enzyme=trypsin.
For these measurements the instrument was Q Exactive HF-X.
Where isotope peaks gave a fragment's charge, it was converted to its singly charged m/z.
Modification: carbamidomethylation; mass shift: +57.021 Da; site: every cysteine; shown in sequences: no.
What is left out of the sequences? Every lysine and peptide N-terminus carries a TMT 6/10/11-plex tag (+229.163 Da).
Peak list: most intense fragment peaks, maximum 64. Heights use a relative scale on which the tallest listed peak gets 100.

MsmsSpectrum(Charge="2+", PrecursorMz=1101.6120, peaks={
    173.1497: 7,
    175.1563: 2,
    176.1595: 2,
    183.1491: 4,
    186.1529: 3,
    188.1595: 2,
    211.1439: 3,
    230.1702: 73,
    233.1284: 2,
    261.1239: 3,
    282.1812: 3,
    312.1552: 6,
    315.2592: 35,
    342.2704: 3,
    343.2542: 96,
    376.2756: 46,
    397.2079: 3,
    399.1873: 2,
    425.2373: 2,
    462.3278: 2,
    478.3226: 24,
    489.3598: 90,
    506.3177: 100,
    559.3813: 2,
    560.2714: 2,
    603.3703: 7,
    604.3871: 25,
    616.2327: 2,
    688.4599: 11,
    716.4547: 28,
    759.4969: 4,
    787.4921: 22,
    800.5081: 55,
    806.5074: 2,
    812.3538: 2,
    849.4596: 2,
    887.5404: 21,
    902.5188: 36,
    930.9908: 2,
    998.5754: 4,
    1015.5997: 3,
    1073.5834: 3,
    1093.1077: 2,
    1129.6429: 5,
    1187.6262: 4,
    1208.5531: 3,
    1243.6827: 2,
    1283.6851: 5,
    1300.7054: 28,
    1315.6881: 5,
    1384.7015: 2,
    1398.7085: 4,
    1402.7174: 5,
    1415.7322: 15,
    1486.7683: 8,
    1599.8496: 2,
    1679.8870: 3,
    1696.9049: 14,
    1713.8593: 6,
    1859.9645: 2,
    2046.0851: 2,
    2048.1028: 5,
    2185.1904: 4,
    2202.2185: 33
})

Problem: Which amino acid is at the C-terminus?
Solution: K = lysine.

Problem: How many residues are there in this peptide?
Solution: Length: 16 residues.

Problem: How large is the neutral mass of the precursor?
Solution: 2201.209 Da, obtained as 2 × (m/z − 1.00728).

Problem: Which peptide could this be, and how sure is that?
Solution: LYPIAN[Deamidated]GNNQSPVDIK, 0.99

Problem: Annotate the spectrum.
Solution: 376.28 is y1 | 489.36 is y2 | 604.39 is y3 | 800.51 is y5 | 887.54 is y6 | 1015.60 is y7 | 1129.64 is y8 | 1243.68 is y9 | 1300.71 is y10 | 1415.73 is y11 | 1486.77 is y12 | 1599.85 is y13 | 1696.90 is y14 | 1859.96 is y15 | 343.25 is b1 | 506.32 is b2 | 603.37 is b3 | 716.45 is b4 | 787.49 is b5 | 902.52 is b6 | 1073.58 is b8 | 1187.63 is b9 | 1315.69 is b10 | 1402.72 is b11 | 1713.86 is b14 | 998.58 is y7-17 | 1283.69 is y10-17 | 1398.71 is y11-17 | 1679.89 is y14-17 | 1384.70 is b11-18 | 315.26 is a1 | 478.32 is a2 | 688.46 is a4 | 759.50 is a5 | 1093.11 is precursor-17(2+) | 2202.22 is precursor | 183.15 is PI-28 internal | 211.14 is PI internal | 233.13 is YP-28 internal | 261.12 is YP internal | 282.18 is PIA internal | 312.16 is PVD internal | 397.21 is PIAN[Deamidated] internal | 399.19 is SPVD internal | 425.24 is PVDI internal | 230.17 is cleaved tag